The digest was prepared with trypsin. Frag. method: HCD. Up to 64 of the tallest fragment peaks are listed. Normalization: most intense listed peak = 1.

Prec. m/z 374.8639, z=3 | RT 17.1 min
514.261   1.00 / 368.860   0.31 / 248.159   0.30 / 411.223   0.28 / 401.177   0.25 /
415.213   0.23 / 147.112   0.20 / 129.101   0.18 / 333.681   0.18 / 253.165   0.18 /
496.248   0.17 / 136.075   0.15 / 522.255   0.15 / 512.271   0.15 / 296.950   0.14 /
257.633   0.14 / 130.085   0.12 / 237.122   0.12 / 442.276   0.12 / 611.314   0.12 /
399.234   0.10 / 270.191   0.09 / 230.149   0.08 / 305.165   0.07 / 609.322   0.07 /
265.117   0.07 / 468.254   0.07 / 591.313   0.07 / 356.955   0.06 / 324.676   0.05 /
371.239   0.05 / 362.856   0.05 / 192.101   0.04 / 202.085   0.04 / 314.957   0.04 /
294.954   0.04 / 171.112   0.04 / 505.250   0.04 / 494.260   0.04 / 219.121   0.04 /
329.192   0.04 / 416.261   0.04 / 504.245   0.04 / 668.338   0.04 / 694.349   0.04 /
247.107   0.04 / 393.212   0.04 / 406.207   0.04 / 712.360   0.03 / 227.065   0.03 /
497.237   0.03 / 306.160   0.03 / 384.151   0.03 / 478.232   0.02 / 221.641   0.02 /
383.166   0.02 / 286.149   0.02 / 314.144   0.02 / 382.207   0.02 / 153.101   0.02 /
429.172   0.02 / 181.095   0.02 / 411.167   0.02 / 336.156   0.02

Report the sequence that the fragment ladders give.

The precursor m/z of 374.8639 at charge 3+ translates to a neutral mass of 1121.570 Da.

y ladder, starting at 19.018 for water plus a proton, read from the C-terminus:
y1 147.112: +128.094 = K
y2 248.159: +101.047 = T
y3 411.223: +163.064 = Y
y4 512.271: +101.048 = T
y5 609.322: +97.051 = P
From the last y ion to the intact peptide (MH+): 513.26 = a gap (residues unknown)

b fragments, read from the N-terminus, starting with one proton (1.007):
b2 270.191: +269.184 = a gap that fits L/I + R (order open)
b3 399.234: +129.043 = E
b4 514.261: +115.027 = D
b5 611.314: +97.053 = P
b6 712.360: +101.046 = T
Delta (MH+ - H2O - last b): 392.21 = a gap (residues unknown)

So far the sequence reads [gap 269.184]EDPTYTK, with masses in place of the unread parts.

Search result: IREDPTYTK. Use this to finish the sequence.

269.184 = IR (calculated 269.185)
The whole peptide comes to 1121.572 Da, against 1121.570 measured.

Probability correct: 0.99
Matched peaks:
- b4, 514.261
- precursor-H2O^3, 368.860
- y2, 248.159
- y3, 411.223
- internal RED, 401.177
- y1, 147.112
- y1-H2O, 129.101
- b2-NH3, 253.165
- b4-H2O, 496.248
- immonium Y, 136.075
- y4, 512.271
- b4^2, 257.633
- y1-NH3, 130.085
- internal TY-CO, 237.122
- b5, 611.314
- b3, 399.234
- b2, 270.191
- y2-H2O, 230.149
- y5^2, 305.165
- y5, 609.322
- internal TY, 265.117
- y5-H2O, 591.313
- a3, 371.239
- y8^2, 505.250
- y4-H2O, 494.260
- b6-H2O, 694.349
- internal TY-H2O, 247.107
- y3-H2O, 393.212
- b6, 712.360
- b4-NH3, 497.237
- b5^2, 306.160
- internal RED-H2O, 383.166
- internal RE, 286.149
- b3-NH3, 382.207